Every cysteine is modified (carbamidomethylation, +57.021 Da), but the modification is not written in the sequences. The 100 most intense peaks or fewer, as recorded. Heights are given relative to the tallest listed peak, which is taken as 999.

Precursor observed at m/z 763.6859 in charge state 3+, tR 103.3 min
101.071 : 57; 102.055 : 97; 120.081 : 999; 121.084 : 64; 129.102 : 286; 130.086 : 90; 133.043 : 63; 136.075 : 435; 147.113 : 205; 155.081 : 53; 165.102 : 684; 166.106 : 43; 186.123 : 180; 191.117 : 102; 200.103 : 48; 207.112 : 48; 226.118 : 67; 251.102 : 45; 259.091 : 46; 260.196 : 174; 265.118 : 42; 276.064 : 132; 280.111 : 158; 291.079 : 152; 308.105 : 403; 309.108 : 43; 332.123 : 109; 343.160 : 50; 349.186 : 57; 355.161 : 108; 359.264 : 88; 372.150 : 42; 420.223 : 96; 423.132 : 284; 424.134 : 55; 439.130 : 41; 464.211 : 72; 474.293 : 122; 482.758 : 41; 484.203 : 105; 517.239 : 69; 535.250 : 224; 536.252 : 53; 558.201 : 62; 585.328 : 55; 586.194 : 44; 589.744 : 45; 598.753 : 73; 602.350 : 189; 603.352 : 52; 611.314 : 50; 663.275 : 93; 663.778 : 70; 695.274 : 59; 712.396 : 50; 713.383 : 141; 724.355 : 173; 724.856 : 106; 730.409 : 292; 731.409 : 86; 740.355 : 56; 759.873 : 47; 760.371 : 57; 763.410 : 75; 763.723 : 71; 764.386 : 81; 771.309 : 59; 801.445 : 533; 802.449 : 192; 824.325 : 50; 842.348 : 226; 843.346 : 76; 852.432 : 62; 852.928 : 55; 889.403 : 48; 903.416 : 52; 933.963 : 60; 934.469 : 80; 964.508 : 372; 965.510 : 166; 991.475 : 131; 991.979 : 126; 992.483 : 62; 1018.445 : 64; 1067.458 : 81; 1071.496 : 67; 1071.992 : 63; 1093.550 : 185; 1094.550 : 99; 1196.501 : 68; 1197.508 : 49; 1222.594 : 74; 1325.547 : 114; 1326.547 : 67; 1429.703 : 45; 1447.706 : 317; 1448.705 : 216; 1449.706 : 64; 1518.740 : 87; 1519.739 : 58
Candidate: FCDYGKAPGAEEYAQQDVLK (confidence 99%)
Modified residues: only the fixed ones
Formula: C101H149N25O34S
Calculated mass: 2288.0419 Da
Precursor mass error: -2.7 ppm
Explained intensity: 82%
Bond coverage: 16 of 19
Species: Homo sapiens
Precursor neutral mass: 2288.036 Da
What each peak is:
* 147.11 = y1 +K
* 260.20 = y2 +L
* 359.26 = y3 +V
* 474.29 = y4 +D
* 602.35 = y5 +Q
* 730.41 = y6 +Q
* 801.45 = y7 +A
* 964.51 = y8 +Y
* 482.76 = y8(2+)
* 1093.55 = y9 +E
* 1222.59 = y10 +E
* 1447.71 = y13 +PGA
* 724.36 = y13(2+)
* 1518.74 = y14 +A
* 759.87 = y14(2+)
* 852.43 = y16(2+) +GK
* 933.96 = y17(2+) +Y
* 991.48 = y18(2+) +D
* 1071.50 = y19(2+) +C
* 308.11 = b2 +FC
* 423.13 = b3 +D
* 586.19 = b4 +Y
* 771.31 = b6 +GK
* 842.35 = b7 +A
* 1067.46 = b10 +PGA
* 1196.50 = b11 +E
* 598.75 = b11(2+)
* 1325.55 = b12 +E
* 663.28 = b12(2+)
* 129.10 = y1-H2O
* 130.09 = y1-NH3
* 585.33 = y5-NH3
* 712.40 = y6-H2O
* 713.38 = y6-NH3
* 1429.70 = y13-H2O
* 589.74 = b11-H2O(2+)
* 280.11 = a2
* 558.20 = a4
* 155.08 = internal PG
* 186.12 = internal GK
* 200.10 = internal AQ
* 226.12 = internal APG
* 259.09 = internal EE
* 276.06 = internal CD
* 343.16 = internal QDV
* 349.19 = internal YGK
* 355.16 = internal PGAE
* 372.15 = internal QQD
* 420.22 = internal YGKA
* 439.13 = internal CDY
* 464.21 = internal DYGK
* 484.20 = internal PGAEE
* 101.07 = immonium Q
* 102.06 = immonium E
* 120.08 = immonium F
* 133.04 = immonium C(cam)
* 136.08 = immonium Y
* 121.08 = immonium F isotope
* 309.11 = b2 isotope
* 424.13 = b3 isotope
* 603.35 = y5 isotope
* 663.78 = b12(2+) isotope
* 724.86 = y13(2+) isotope
* 731.41 = y6 isotope
* 760.37 = y14(2+) isotope
* 802.45 = y7 isotope
* 843.35 = b7 isotope
* 852.93 = y16(2+) isotope
* 934.47 = y17(2+) isotope
* 965.51 = y8 isotope
* 991.98 = y18(2+) isotope
* 992.48 = y18(2+) 2nd isotope
* 1071.99 = y19(2+) isotope
* 1094.55 = y9 isotope
* 1197.51 = b11 isotope
* 1326.55 = b12 isotope
* 1448.71 = y13 isotope
* 1449.71 = y13 2nd isotope
* 1519.74 = y14 isotope

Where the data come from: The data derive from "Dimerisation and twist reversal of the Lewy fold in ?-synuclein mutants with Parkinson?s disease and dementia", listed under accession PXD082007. The specimen is from Homo sapiens. Experimental condition: material: brain; extract: sarkosyl-insoluble fraction; method: label-free LC-MS/MS, Q Exactive Plus. Digestion: trypsin. Which fragmentation method? HCD.